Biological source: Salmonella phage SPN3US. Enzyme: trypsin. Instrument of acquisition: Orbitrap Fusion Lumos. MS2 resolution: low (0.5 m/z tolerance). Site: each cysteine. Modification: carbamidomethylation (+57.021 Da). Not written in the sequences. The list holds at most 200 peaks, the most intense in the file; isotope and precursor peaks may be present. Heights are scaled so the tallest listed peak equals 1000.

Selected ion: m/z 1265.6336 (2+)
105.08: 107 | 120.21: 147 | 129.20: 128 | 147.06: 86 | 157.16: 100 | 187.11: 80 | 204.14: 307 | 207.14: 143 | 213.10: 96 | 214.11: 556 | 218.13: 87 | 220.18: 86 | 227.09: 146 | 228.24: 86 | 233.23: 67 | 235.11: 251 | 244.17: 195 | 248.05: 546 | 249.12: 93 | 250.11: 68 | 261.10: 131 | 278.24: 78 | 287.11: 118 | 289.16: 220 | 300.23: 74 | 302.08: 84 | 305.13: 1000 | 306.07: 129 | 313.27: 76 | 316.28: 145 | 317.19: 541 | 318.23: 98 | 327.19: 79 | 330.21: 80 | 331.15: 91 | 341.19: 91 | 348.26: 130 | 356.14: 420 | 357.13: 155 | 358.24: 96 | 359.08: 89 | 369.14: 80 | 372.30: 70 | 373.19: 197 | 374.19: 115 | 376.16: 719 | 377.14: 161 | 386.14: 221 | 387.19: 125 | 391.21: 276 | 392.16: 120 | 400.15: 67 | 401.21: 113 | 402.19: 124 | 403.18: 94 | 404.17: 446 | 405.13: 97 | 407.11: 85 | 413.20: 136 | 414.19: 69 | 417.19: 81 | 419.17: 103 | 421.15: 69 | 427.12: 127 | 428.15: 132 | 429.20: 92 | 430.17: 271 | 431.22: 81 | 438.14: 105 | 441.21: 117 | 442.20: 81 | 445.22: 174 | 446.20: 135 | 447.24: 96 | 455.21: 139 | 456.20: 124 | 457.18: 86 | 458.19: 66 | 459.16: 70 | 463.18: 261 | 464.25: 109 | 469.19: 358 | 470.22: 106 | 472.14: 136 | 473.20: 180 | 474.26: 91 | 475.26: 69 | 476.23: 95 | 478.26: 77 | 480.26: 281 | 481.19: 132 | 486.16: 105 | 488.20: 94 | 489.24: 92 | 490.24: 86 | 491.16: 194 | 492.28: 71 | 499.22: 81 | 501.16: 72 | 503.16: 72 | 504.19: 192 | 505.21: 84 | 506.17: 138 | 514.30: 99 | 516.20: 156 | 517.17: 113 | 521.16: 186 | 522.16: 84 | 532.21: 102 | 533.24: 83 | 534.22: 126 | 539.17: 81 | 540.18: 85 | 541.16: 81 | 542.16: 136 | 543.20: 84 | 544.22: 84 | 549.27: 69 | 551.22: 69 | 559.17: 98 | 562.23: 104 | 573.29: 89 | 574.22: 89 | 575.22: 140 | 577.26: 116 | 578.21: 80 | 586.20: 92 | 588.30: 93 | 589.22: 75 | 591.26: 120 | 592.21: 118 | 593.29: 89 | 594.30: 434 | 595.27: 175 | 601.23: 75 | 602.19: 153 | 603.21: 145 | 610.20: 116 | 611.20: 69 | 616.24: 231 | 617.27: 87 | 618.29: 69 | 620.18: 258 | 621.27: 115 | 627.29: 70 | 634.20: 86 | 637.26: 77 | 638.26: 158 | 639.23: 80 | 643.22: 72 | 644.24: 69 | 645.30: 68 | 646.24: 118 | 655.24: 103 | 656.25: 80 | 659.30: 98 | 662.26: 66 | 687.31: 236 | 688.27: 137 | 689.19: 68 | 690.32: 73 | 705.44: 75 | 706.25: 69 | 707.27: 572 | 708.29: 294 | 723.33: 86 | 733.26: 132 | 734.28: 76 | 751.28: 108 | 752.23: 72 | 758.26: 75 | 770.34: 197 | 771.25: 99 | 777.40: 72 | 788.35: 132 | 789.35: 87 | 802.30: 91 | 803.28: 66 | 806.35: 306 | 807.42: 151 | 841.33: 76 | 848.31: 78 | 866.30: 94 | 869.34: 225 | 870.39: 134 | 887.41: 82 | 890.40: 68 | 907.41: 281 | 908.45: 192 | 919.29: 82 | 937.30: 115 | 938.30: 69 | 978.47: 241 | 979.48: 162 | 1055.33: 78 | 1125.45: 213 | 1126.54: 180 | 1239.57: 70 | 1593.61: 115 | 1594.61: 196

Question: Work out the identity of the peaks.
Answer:
| m/z | ion |
|---|---|
| 147.06 | y1 |
| 187.11 | y2-17 |
| 204.14 | y2 |
| 248.05 | b2 |
| 287.11 | b3-18 |
| 300.23 | y3-17 |
| 305.13 | b3 |
| 317.19 | y3 |
| 376.16 | a4 |
| 386.14 | b4-18 |
| 404.17 | b4 |
| 405.13 | b4+i |
| 463.18 | a5 |
| 473.20 | b5-18 |
| 480.26 | y4 |
| 491.16 | b5 |
| 492.28 | b5+i |
| 577.26 | y5-17 |
| 594.30 | y5 |
| 595.27 | y5+i |
| 610.20 | a6 |
| 620.18 | b6-18 |
| 621.27 | b6-18+i |
| 638.26 | b6 |
| 639.23 | b6+i |
| 690.32 | y6-17 |
| 707.27 | y6 |
| 708.29 | y6+i |
| 723.33 | a7 |
| 733.26 | b7-18 |
| 751.28 | b7 |
| 806.35 | y7 |
| 807.42 | y7+i |
| 848.31 | b8-18 |
| 866.30 | b8 |
| 907.41 | y8 |
| 908.45 | y8+i |
| 919.29 | b9-18 |
| 937.30 | b9 |
| 938.30 | b9+i |
| 978.47 | y9 |
| 979.48 | y9+i |

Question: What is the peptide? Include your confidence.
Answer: SCGVSFLDAPEEIFATVLNYLGK
ID confidence: 0.99